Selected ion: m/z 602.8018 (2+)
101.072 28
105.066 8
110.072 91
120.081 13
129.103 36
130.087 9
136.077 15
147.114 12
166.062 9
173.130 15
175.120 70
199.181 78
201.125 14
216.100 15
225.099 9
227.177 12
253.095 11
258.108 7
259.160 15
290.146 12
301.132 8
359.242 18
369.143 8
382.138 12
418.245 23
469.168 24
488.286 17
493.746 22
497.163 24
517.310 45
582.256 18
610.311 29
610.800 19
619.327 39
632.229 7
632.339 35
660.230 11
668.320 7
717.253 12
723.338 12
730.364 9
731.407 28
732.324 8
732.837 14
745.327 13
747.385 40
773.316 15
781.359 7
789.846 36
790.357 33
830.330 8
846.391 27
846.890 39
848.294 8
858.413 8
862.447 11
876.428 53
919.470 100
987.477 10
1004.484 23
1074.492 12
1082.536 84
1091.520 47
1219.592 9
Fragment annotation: 101.072 -> imm(Q) | 173.130 -> a2 | 175.120 -> y1 | 201.125 -> b2 | 359.242 -> y3 | 488.286 -> y4 | 493.746 -> y8-H2O²⁺ | 619.327 -> y5 | 730.364 -> y6-NH3 | 747.385 -> y6 | 858.413 -> y7-H2O | 876.428 -> y7 | 1004.484 -> y8 | 1074.492 -> y9-NH3 | 1091.520 -> y9
ID: ISQEQMEALR (0.90)
Modifications: none
Molecular formula: C49H85N15O18S
Calculated mass: 1203.5918 Da
Precursor mass error: -2.3 ppm
Explained intensity: 27%
Cleavages seen: 8 of 9
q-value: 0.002
Precursor neutral mass: 1203.589 Da
Probably co-isolated: ILDEDHYGMVDVKDR (3+), giving 227.177 -> b2 | 290.146 -> y2 | 418.245 -> y3 | 517.310 -> y4 | 632.339 -> y5 | 723.338 -> b6 | 731.407 -> y6 | 862.447 -> y7 | 919.470 -> y8 | 1082.536 -> y9 | 1219.592 -> y10

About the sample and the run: The analysed material came from Saccharomyces cerevisiae. Experimental condition: material: mitochondria; genotype: wild type; method: Orbitrap Exploris 480, DDA positive mode. Digestion of the proteins employed trypsin. Ions fragmented via HCD.